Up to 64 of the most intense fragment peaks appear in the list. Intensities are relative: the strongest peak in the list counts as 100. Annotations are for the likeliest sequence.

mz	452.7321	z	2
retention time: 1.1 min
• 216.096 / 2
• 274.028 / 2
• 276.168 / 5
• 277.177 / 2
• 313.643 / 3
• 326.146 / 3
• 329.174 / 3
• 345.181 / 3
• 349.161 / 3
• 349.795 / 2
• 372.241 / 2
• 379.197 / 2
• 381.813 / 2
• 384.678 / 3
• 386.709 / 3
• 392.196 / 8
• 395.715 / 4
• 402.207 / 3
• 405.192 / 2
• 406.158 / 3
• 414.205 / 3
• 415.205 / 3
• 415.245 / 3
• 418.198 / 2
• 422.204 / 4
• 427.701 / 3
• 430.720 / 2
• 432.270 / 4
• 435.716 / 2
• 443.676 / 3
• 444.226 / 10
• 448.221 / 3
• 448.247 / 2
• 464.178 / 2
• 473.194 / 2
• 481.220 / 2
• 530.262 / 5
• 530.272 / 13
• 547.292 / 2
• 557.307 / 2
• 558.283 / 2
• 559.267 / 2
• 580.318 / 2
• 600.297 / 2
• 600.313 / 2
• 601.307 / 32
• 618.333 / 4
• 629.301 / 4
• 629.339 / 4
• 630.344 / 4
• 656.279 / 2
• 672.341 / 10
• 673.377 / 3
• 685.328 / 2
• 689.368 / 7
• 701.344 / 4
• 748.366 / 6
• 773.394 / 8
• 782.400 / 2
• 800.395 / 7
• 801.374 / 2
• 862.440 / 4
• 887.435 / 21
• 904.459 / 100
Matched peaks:
mz,ion
216.096,b(2)
276.168,y(2)
386.709,y(7)-18(2+)
395.715,y(7)(2+)
415.245,y(3)-17
432.270,y(3)
444.226,parent-17(2+)
473.194,b(5)
530.272,y(4)-17
547.292,y(4)
600.313,y(5)-18
601.307,y(5)-17
618.333,y(5)
629.301,b(6)
672.341,y(6)-17
689.368,y(6)
773.394,y(7)-17
904.459,parent
Candidate peptides: {"NTAADRTR": "very high"}
Mods: none; Monoisotopic mass: 903.4522 Da; Share of listed intensity explained: 59%; Protein match: TonB-dependent outer membrane channel HutA (hutA, A0A0H3CA06); Precursor neutral mass: 903.450 Da; Stretches of unproven order: T7-R8

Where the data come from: This one is from Caulobacter vibrioides NA1000. The sample: strain: NA1000; material: whole cells. The proteins underwent trypsin digestion. Mass spectrometer: timsTOF Pro.